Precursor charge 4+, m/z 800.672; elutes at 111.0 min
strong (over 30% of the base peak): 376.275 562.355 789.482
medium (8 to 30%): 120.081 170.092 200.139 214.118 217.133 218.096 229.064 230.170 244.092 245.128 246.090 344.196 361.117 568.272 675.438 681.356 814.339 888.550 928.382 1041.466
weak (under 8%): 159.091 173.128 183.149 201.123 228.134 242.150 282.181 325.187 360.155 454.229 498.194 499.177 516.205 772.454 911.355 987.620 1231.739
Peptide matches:
* NMDPLNENIVSLLQGSQDPFVVNIWK[TMT6plex] | probable, 90%
PTMs: a TMT 6/10/11-plex tag on K26
Theoretical neutral mass: 3198.6586 Da
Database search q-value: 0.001
Explained peaks: 562.355 [y2+]; 376.275 [y1+]; 789.482 [y4+]; 888.550 [y5+]; 675.438 [y3+]; 245.128 [int(PF)]; 246.090 [b2+]; 120.081 [F immonium]; 230.170 [intact tag]; 217.133 [int(PF-CO)]; 218.096 [a2+]; 928.382 [b8+]; 200.139 [int(LN-CO)]; 344.196 [int(PFV)]; 244.092 [int(NE)]; 361.117 [b3+]; 229.064 [b2-NH3+]; 568.272 [int(PLNEN)]; 1041.466 [b9+]; 214.118 [int(VN)]; 814.339 [b7+]; 681.356 [int(PLNENI)]; 454.229 [int(PLNE)]; 325.187 [int(PLN)]; 1231.739 [y8+]; 159.091 [W immonium]; 911.355 [b8-NH3+]; 242.150 [int(LQ)]; 360.155 [int(DPF)]; 228.134 [int(LN)]; 987.620 [y6+]; 772.454 [y4-NH3+]; 173.128 [int(SL-CO)]; 201.123 [int(SL)]

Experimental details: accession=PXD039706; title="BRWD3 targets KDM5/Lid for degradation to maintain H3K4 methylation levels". Material from Drosophila melanogaster was analysed. Sample details: material: embryos; time: 18-24 h after egg laying; extract: anti-HA immunoprecipitation; mixed conditions: BRWD3-HA IP and Oregon-R control IP, 3 replicates each. The proteins had been digested by trypsin. Note that the data were acquired on Orbitrap Fusion with HCD fragmentation.